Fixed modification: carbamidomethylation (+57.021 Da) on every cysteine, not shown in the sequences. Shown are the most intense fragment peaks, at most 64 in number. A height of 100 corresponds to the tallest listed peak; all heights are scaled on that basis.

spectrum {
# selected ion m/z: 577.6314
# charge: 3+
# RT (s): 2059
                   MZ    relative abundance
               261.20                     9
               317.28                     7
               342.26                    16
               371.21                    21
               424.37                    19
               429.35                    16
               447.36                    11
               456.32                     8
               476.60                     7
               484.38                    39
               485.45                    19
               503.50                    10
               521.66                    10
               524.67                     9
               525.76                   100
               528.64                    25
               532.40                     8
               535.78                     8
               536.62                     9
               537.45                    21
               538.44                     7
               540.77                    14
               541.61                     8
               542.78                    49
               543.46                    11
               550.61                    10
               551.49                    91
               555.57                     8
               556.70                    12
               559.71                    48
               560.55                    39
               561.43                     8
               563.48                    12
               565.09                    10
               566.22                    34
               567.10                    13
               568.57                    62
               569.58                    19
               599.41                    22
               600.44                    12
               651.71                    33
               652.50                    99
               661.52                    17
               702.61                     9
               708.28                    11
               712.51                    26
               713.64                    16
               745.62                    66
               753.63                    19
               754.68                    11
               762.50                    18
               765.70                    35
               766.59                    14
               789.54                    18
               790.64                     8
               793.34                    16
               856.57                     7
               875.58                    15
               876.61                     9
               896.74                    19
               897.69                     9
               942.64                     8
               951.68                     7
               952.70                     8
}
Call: KILEEDQLTEDELR 90%
Mods: none
Formula: C73H123N19O29
Bonds covered: 7 of 13
Protein: Lon protease (lon, Q6MTF4)
Location: 530-543
Residues the ladder does not order: K1-I2, L3-E4, D6-Q7, D11-R14
Peaks accounted for:
y12^2 745.62
y9^2 559.71
b4 484.38
y6 762.50
y5 661.52
y7 875.58
y7+i 876.61
b9^2 535.78
a4 456.32
b8-NH3 952.70
y4 532.40
b8-H2O^2 476.60
b8-H2O 951.68
b7 856.57

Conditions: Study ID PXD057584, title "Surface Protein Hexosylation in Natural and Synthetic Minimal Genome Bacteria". The study covers Mycoplasmoides genitalium G37 and Mycoplasma mycoides subsp. capri str. GM12. The sample: strain: JCVI-Syn3A; material: membrane-enriched cell fraction; genotype: synthetic minimal genome; medium: SP4 medium with 3 mg/mL maltose; time: stationary phase; extract: trypsin/Lys-C digest, C18 cleanup. Digestion: trypsin. The mass spectrometer was LTQ Orbitrap Velos Pro. Fragments were measured at unit resolution, so match them within 0.5 m/z.